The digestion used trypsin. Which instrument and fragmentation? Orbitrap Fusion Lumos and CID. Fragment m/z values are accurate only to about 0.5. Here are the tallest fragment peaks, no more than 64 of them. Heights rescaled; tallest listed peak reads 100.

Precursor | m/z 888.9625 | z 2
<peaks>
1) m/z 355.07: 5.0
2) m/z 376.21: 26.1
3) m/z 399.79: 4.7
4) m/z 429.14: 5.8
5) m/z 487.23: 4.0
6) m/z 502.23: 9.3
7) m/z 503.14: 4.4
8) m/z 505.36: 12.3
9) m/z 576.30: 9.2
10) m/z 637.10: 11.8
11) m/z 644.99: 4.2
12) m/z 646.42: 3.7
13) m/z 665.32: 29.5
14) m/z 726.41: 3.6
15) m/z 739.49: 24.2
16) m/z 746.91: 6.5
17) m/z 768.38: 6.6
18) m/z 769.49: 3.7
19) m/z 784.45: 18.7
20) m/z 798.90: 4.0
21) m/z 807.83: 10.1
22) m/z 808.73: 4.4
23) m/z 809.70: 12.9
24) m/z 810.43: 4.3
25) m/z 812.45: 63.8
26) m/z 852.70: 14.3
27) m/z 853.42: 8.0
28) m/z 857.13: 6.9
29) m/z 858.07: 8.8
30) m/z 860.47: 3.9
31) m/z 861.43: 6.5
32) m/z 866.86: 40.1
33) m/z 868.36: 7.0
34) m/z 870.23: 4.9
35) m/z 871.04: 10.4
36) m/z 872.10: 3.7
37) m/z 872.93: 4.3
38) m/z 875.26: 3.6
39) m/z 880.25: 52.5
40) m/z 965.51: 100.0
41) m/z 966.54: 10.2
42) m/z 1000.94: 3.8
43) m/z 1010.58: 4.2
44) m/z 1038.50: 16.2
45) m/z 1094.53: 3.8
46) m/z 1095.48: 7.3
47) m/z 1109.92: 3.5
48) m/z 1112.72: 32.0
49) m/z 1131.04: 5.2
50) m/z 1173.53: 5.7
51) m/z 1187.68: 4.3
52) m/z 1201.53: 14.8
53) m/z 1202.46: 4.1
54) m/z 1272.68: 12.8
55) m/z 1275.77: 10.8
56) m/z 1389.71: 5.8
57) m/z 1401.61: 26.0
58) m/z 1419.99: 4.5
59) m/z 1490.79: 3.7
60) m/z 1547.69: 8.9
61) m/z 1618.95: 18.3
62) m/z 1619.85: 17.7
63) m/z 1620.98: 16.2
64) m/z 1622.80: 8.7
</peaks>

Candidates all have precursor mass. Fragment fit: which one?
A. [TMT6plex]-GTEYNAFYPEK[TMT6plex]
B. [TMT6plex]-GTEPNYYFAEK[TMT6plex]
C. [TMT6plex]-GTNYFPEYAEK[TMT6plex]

C - [TMT6plex]-GTNYFPEYAEK[TMT6plex]. Matched b and y ion counts: 6 for A, 8 for B and 17 for C.

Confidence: 0.99
Explained peaks:
376.21,y1
487.23,y2-H2O
502.23,b3
505.36,y2
576.30,y3
665.32,b4
739.49,y4
784.45,a5
812.45,b5
868.36,y5
880.25,p-H2O++
965.51,y6
966.54,y6 isotope
1010.58,a7
1038.50,b7
1094.53,y7-H2O
1095.48,y7-NH3
1112.72,y7
1173.53,a8
1201.53,b8
1202.46,b8 isotope
1272.68,b9
1275.77,y8
1389.71,y9
1401.61,b10
1490.79,y10